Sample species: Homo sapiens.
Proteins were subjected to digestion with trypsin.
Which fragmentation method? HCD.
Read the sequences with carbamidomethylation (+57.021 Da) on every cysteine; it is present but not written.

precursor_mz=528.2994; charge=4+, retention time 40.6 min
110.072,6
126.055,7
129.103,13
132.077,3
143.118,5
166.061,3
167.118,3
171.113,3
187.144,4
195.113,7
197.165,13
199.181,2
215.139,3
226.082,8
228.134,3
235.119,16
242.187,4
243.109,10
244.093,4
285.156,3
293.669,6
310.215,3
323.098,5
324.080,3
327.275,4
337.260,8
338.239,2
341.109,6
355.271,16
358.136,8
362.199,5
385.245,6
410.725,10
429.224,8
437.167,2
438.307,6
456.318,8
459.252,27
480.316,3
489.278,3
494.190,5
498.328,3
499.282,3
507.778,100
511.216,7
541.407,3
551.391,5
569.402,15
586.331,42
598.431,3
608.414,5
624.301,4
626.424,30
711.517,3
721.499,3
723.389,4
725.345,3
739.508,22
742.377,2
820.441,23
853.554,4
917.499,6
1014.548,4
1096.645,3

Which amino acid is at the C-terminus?
Arginine, symbol R.

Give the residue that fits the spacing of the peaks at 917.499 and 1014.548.
The match is proline (P): gap 97.049, residue mass 97.053.

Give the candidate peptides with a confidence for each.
{"KILTLGLNQDPPPHPSNLR": "99%"}

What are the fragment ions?
y4 = 489.278, y5 = 586.331, y5^2 = 293.669, y6 = 723.389, y6^2 = 362.199, y7 = 820.441, y7^2 = 410.725, y8 = 917.499, y8^2 = 459.252, y9 = 1014.548, y9^2 = 507.778, b2 = 242.187, b3 = 355.271, b4 = 456.318, b5 = 569.402, b6 = 626.424, b7 = 739.508, b8 = 853.554, b10 = 1096.645, y5-17^2 = 285.156, b3-18 = 337.260, b4-18 = 438.307, b5-18 = 551.391, b6-18 = 608.414, b7-18 = 721.499, a3 = 327.275, a5 = 541.407, a6 = 598.431, a7 = 711.517, LG-28 internal = 143.118, PP-28 internal = 167.118, LG internal = 171.113, LT-28 internal = 187.144, PP internal = 195.113, LT internal = 215.139, LN internal = 228.134, PH internal = 235.119, NQ internal = 243.109, QD internal = 244.093, NQD internal = 358.136, LTLG internal = 385.245, PPPH internal = 429.224, imm H = 110.072

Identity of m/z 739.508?
m/z: 739.508 | Ion: b7 | Description: the first 7 residues (KILTLGL), charge 1+